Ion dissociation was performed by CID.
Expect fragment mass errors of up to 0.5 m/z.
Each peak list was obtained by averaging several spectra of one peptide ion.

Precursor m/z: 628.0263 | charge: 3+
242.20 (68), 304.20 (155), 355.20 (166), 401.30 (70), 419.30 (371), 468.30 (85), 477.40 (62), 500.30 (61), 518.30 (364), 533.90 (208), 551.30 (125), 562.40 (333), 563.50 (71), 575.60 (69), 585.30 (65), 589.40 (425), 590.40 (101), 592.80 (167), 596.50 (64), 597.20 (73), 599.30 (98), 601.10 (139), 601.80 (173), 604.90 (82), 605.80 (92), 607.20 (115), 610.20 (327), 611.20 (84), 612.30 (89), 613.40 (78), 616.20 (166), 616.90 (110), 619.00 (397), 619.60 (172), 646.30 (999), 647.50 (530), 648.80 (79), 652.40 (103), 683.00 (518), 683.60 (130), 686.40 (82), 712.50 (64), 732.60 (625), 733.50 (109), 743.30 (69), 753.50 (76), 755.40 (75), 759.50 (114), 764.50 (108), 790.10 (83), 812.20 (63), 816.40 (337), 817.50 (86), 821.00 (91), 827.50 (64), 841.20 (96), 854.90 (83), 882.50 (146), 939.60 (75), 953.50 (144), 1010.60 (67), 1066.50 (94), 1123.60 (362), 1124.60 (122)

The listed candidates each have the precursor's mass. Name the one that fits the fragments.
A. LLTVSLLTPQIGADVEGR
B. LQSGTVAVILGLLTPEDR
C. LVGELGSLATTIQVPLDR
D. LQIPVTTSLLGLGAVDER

(D)
b and y ions that find a matching peak: 5 for A, 7 for B, 3 for C and 18 for D.

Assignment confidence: firm, 99%
Ions assigned: 242.20 -> b2, 304.20 -> y2, 355.20 -> b3, 401.30 -> y3-H2O, 419.30 -> y3, 468.30 -> b9-H2O++, 477.40 -> b9++, 500.30 -> y4-H2O, 518.30 -> y4, 533.90 -> b10++, 551.30 -> b5, 562.40 -> b11++, 589.40 -> y5, 590.40 -> y5 13C, 610.20 -> b12-H2O++, 616.20 -> y12++, 619.00 -> b12++, 646.30 -> y6, 652.40 -> b6, 683.00 -> b14++, 732.60 -> b15++, 753.50 -> b7, 755.40 -> y15-H2O++, 759.50 -> y7, 764.50 -> y15++, 790.10 -> b16++, 816.40 -> y8, 817.50 -> y8 13C, 821.00 -> y16++, 854.90 -> b17++, 953.50 -> b9, 1066.50 -> b10, 1123.60 -> b11, 1124.60 -> b11 13C